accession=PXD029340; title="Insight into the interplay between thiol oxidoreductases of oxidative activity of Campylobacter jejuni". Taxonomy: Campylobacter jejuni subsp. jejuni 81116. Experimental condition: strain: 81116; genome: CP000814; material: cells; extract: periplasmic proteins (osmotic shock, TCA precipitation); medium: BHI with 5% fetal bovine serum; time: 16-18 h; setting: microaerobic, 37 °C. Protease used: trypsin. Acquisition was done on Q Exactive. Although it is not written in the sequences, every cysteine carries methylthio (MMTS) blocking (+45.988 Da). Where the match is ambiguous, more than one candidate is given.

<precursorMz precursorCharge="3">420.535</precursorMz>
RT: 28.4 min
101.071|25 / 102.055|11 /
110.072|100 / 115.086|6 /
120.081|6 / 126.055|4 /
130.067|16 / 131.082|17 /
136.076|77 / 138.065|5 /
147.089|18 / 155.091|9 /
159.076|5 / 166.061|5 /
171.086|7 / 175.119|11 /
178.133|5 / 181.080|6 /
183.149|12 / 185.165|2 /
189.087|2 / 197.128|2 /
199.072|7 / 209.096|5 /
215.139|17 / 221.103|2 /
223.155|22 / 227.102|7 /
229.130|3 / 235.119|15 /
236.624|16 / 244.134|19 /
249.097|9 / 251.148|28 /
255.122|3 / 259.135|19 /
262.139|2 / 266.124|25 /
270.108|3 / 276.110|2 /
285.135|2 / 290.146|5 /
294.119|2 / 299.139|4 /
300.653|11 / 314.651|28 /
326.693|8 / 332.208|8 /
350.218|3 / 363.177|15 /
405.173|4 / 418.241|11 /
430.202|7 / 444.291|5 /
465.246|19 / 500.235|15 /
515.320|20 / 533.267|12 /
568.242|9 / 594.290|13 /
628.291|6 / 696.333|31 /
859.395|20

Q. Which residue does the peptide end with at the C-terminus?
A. It is lysine (K).

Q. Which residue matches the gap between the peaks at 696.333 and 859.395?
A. Spacing 163.062 -> tyrosine (Y), residue mass 163.063.

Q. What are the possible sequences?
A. LESAYYDRDK
How sure: 98%

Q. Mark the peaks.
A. 262.139 is y2, 418.241 is y3, 533.267 is y4, 696.333 is y5, 859.395 is y6, 430.202 is y6++, 500.235 is y8-H2O++, 215.139 is a2, 102.055 is imm(E), 136.076 is imm(Y)

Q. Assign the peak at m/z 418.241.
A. m/z 418.241 is labelled y3, which refers to the last 3 residues (RDK), charge 1+.

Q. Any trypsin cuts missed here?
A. 1 missed: after R8.